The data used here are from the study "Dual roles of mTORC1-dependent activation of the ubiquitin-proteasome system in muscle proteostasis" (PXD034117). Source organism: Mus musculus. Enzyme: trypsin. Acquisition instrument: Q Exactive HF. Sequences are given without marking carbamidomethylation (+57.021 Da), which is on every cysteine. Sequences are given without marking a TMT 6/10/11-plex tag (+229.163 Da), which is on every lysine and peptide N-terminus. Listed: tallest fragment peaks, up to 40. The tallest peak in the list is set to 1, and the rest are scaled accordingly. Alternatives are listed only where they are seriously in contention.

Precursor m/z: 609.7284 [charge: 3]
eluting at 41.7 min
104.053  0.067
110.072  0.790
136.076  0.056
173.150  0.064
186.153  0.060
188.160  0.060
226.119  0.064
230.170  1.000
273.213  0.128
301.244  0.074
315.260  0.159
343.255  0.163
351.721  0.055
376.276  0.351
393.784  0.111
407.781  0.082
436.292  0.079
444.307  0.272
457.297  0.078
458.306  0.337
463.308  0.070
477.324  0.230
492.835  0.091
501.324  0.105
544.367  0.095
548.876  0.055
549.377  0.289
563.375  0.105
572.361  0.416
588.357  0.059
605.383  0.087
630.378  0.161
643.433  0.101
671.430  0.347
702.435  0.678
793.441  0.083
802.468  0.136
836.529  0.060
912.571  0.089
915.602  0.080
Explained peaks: 230.170: intact tag, 702.435: y_4, 376.276: y_1, 458.306: b_4(2+), 477.324: y_2, 343.255: b_1, 315.260: a_1, 563.375: b_6(2+), 912.571: y_6, 605.383: y_3, 407.781: b_3(2+), 915.602: b_4, 457.297: b_2, 588.357: y_3-17, 351.721: y_4(2+)
Rank 1: LNKTPIPQTK
Probability: 99%
Monoisotopic mass: 1826.1598 Da | Precursor mass error: +1.9 ppm | Backbone bonds with an ion: 8 of 9 | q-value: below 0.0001 | Protein's organism: Mus musculus | Neutral mass: 1826.163 Da